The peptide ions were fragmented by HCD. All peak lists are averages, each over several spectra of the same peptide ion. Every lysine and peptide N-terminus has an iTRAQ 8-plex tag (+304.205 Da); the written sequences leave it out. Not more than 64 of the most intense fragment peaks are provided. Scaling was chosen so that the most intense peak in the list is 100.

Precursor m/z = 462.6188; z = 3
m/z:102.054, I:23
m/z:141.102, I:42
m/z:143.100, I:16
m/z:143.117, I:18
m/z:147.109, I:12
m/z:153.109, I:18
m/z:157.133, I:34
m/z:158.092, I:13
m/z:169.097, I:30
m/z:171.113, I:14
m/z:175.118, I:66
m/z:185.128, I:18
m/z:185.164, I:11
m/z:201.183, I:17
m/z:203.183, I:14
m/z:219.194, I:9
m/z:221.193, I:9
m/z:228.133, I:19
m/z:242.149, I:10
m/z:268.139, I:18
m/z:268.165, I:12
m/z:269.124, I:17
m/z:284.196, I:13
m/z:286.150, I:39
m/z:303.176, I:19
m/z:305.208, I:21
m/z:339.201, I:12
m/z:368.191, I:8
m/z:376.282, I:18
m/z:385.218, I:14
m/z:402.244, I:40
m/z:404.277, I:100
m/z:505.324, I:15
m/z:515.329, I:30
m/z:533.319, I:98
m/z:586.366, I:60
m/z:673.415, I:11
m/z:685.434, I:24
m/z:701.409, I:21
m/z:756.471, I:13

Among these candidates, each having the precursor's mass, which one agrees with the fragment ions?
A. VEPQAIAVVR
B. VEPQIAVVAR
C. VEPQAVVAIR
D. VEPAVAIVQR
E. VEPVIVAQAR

D. In terms of matched b and y ions, the counts are 4 for A, 5 for B, 4 for C, 10 for D and 4 for E.

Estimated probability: 0.99
Fragment annotation:
imm E 102.054
int. PA-CO 141.102
int. AV-CO 143.117
int. AI-CO 157.133
y1-NH3 158.092
int. PA 169.097
int. AV 171.113
y1 175.118
int. AI 185.128
int. VQ 228.133
int. AVA 242.149
int. PAV 268.165
int. VAI 284.196
y2-NH3 286.150
y2 303.176
intact tag 305.208
int. PAVA 339.201
a1 376.282
y3-NH3 385.218
y3 402.244
b1 404.277
a2 505.324
y4 515.329
b2 533.319
y5 586.366
a4 673.415
y6 685.434
b4 701.409
y7 756.471